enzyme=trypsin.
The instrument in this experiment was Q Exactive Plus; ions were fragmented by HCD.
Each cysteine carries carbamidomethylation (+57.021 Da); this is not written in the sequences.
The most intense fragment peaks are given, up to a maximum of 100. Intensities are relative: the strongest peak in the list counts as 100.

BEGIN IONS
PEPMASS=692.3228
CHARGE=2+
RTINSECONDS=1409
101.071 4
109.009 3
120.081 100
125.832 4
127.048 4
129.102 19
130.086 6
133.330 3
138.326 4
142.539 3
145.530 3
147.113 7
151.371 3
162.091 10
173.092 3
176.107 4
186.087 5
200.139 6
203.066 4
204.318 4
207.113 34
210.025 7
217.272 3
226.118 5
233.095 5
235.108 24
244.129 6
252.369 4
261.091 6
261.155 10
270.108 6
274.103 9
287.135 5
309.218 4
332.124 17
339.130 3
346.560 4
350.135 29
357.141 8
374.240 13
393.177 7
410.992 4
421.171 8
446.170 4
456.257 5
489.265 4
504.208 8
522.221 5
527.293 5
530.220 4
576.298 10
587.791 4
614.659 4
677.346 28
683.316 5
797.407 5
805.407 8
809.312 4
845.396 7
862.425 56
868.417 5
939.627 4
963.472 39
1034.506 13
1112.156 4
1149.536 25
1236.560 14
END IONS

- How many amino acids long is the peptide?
  13 residues long.

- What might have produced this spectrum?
  FSDATGQTSDLNK
Confidence in the match: almost certain, 99%

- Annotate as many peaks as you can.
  {"147.113": "y1 +K", "261.155": "y2 +N", "374.240": "y3 +L", "489.265": "y4 +D", "576.298": "y5 +S", "677.346": "y6 +T", "805.407": "y7 +Q", "862.425": "y8 +G", "963.472": "y9 +T", "1034.506": "y10 +A", "1149.536": "y11 +D", "1236.560": "y12 +S", "235.108": "b2 +FS", "350.135": "b3 +D", "421.171": "b4 +A", "522.221": "b5 +T", "129.102": "y1-H2O", "130.086": "y1-NH3", "244.129": "y2-NH3", "845.396": "y8-NH3", "332.124": "b3-H2O", "504.208": "b5-H2O", "207.113": "a2", "393.177": "a4", "683.316": "parent-H2O 2+", "173.092": "AT internal", "186.087": "GQ internal", "203.066": "SD internal", "274.103": "SDA internal", "287.135": "TGQ internal", "101.071": "Imm-Q", "120.081": "Imm-F"}